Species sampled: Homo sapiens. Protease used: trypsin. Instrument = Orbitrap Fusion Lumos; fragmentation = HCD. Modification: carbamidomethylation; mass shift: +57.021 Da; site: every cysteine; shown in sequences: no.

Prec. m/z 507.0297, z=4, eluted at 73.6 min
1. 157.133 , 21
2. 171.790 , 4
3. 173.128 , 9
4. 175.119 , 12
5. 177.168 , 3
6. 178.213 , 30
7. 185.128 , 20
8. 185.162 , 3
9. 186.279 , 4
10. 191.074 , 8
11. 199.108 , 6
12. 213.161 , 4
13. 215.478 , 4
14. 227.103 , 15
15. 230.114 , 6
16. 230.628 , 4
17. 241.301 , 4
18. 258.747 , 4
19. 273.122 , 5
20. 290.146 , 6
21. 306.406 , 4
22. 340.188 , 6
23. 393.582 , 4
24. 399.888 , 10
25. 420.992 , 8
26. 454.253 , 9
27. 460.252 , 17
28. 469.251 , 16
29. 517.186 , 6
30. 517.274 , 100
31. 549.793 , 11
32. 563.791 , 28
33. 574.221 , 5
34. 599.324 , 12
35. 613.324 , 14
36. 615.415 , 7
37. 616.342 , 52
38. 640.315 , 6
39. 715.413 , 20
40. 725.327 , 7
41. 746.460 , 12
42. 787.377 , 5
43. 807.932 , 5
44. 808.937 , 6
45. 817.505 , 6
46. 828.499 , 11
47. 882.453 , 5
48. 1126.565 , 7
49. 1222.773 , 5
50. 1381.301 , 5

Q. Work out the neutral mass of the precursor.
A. 2024.090 Da, from (m/z − 1.00728) × 4.

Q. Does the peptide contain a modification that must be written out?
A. Yes (a diglycine remnant of ubiquitin on K8).

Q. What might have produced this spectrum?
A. IAPELYHK(+114.04)MLVVGGIDR, almost certain, 99%

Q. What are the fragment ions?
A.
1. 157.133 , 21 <a2>
2. 171.790 , 4 <n/a>
3. 173.128 , 9 <n/a>
4. 175.119 , 12 <y1>
5. 177.168 , 3 <n/a>
6. 178.213 , 30 <n/a>
7. 185.128 , 20 <b2>
8. 185.162 , 3 <n/a>
9. 186.279 , 4 <n/a>
10. 191.074 , 8 <n/a>
11. 199.108 , 6 <internal-PE-CO>
12. 213.161 , 4 <internal-LV>
13. 215.478 , 4 <n/a>
14. 227.103 , 15 <internal-PE>
15. 230.114 , 6 <n/a>
16. 230.628 , 4 <y4²⁺>
17. 241.301 , 4 <n/a>
18. 258.747 , 4 <n/a>
19. 273.122 , 5 <y2-NH3>
20. 290.146 , 6 <y2>
21. 306.406 , 4 <n/a>
22. 340.188 , 6 <internal-PEL>
23. 393.582 , 4 <n/a>
24. 399.888 , 10 <n/a>
25. 420.992 , 8 <n/a>
26. 454.253 , 9 <n/a>
27. 460.252 , 17 <y4>
28. 469.251 , 16 <n/a>
29. 517.186 , 6 <n/a>
30. 517.274 , 100 <y5>
31. 549.793 , 11 <n/a>
32. 563.791 , 28 <n/a>
33. 574.221 , 5 <n/a>
34. 599.324 , 12 <y6-NH3>
35. 613.324 , 14 <n/a>
36. 615.415 , 7 <n/a>
37. 616.342 , 52 <y6>
38. 640.315 , 6 <internal-PELYH>
39. 715.413 , 20 <y7>
40. 725.327 , 7 <n/a>
41. 746.460 , 12 <n/a>
42. 787.377 , 5 <n/a>
43. 807.932 , 5 <y13²⁺>
44. 808.937 , 6 <n/a>
45. 817.505 , 6 <n/a>
46. 828.499 , 11 <y8>
47. 882.453 , 5 <internal-PELYHK(+114.04)>
48. 1126.565 , 7 <n/a>
49. 1222.773 , 5 <n/a>
50. 1381.301 , 5 <n/a>

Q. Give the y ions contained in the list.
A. y1, y2, y4, y5, y6, y7, y8 and y13.

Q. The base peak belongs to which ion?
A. m/z 517.274: y5, the last 5 residues (GGIDR), charge 1+.

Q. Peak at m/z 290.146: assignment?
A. That peak, m/z 290.146, is y2: the last 2 residues (DR), charge 1+.